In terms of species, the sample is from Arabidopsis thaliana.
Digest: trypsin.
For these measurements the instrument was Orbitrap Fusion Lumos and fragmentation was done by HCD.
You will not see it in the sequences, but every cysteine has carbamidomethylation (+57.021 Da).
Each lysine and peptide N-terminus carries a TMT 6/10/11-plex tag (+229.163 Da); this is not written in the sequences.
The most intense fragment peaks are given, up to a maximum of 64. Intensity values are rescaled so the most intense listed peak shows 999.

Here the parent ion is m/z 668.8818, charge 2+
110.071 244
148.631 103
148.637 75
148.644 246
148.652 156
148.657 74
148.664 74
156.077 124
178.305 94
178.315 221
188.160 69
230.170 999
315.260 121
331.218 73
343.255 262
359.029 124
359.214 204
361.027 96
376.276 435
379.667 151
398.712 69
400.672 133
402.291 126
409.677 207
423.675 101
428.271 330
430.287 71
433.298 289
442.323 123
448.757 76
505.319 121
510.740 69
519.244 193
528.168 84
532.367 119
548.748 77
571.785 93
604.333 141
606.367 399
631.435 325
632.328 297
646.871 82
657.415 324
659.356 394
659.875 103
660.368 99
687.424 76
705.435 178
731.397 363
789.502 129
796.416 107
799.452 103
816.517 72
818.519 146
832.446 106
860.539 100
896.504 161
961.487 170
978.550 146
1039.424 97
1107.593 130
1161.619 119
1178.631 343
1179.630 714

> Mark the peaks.
230.170	cleaved tag
331.218	a(1)
359.214	b(1)
376.276	y(1)
505.319	y(2)
519.244	b(2)
604.333	a(3)
606.367	y(3)
632.328	b(3)
659.875	precursor-H2O²⁺
660.368	precursor-NH3²⁺
687.424	y(4)-H2O
705.435	y(4)
731.397	b(4)
818.519	y(5)
832.446	b(5)
961.487	b(6)
978.550	y(6)

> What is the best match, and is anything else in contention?
ECLVTEK
Match probability: 99%

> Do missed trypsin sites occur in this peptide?
No, none.

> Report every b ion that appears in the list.
b1, b2, b3, b4, b5 and b6.

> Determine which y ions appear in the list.
y1, y2, y3, y4, y5 and y6.